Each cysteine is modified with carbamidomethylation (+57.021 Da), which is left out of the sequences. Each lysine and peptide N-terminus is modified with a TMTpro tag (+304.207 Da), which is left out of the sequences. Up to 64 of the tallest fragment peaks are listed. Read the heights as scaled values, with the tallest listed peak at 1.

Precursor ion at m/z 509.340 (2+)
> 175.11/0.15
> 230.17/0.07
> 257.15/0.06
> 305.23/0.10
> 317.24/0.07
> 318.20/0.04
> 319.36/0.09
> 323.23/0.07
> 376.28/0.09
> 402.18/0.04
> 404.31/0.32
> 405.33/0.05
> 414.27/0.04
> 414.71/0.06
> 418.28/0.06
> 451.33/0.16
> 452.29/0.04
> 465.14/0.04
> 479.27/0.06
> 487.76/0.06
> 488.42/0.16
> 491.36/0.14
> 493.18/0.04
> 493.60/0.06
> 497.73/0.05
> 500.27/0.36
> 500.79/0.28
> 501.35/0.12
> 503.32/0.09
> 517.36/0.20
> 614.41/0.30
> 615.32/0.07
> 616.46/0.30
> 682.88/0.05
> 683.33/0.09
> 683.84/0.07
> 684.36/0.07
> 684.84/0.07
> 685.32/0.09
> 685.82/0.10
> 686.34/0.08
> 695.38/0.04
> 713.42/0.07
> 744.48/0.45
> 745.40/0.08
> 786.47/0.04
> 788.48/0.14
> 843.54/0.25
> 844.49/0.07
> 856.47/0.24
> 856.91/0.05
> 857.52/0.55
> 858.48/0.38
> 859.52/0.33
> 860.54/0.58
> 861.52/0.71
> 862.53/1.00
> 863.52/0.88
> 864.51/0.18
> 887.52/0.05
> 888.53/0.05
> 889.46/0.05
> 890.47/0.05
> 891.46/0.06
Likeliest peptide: VLVLGGR
Confidence: 0.55
Competing matches: VLVGGLR (prob. 0.40)
More than one peptide fits the precursor and some of the fragments.
Assigned peaks, assuming the first:
- precursor-H2O²⁺, 500.27
- b(1), 404.31
- b(3), 616.46
- y(6), 614.41
- b(6), 843.54
- b(2), 517.36
- y(1), 175.11
- y(5), 501.35
- a(1), 376.28
- b(6) M+1, 844.49
- y(6) M+1, 615.32
- b(1) M+1, 405.33
- b(5), 786.47
- y(4), 402.18

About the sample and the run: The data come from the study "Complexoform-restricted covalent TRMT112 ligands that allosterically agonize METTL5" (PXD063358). Source species: Homo sapiens. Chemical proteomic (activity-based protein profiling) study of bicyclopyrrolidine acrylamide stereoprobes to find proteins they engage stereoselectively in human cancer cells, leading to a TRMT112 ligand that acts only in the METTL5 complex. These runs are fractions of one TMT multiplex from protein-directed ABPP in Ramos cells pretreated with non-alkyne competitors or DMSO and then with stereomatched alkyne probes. Sample conditions: strain: Ramos; material: cells; extract: streptavidin enrichment of probe-labelled proteins (protein-directed ABPP); method: TMT multiplex, MS3, Orbitrap; multiplexed conditions: DMSO or competitors FWG-1A, FWG-1B, FWG-2A, FWG-2B (50 µM, 3 h) followed by alkyne probes FWG-3A, FWG-3B, FWG-4A, FWG-4B (10 µM, 1 h); fraction: 09. The peptides result from digestion with trypsin. Fragmented by CID. Low-resolution MS/MS; allow 0.5 m/z on fragment masses.